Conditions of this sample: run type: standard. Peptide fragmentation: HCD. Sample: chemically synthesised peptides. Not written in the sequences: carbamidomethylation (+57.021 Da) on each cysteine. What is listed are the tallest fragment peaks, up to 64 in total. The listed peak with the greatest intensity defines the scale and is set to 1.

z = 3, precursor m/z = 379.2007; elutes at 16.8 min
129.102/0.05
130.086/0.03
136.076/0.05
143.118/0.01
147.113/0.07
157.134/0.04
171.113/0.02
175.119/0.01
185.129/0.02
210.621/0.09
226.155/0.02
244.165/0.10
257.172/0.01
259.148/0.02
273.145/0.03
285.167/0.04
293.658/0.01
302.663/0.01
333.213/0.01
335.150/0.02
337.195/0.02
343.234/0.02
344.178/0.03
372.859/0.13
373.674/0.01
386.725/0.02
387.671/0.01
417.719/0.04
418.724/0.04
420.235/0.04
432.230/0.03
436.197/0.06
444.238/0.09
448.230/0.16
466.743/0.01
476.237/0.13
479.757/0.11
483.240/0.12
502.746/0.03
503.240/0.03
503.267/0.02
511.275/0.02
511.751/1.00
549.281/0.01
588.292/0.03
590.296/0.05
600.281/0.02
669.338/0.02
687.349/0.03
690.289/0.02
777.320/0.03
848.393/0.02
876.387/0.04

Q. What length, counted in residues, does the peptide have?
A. The peptide is 10 residues long.

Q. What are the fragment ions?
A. 147.113 [y1], 333.213 [y3], 417.719 [y7++], 483.240 [y8++], 511.751 [y9++], 171.113 [b2], 273.145 [b5++], 129.102 [y1-H2O], 130.086 [y1-NH3], 502.746 [y9-H2O++], 503.240 [y9-NH3++], 143.118 [a2]

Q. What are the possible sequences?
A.
1. LGMSREESVK [0.90]

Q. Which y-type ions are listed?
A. y1, y3, y7, y8 and y9.

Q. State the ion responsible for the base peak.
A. m/z 511.751 = y9++; the last 9 residues (GMSREESVK), charge 2+.

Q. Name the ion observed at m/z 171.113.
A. The peak at m/z 171.113 is b2: the first 2 residues (LG), charge 1+.

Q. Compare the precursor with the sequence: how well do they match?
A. Calculated m/z 379.1974 implies an error of +8.8 ppm.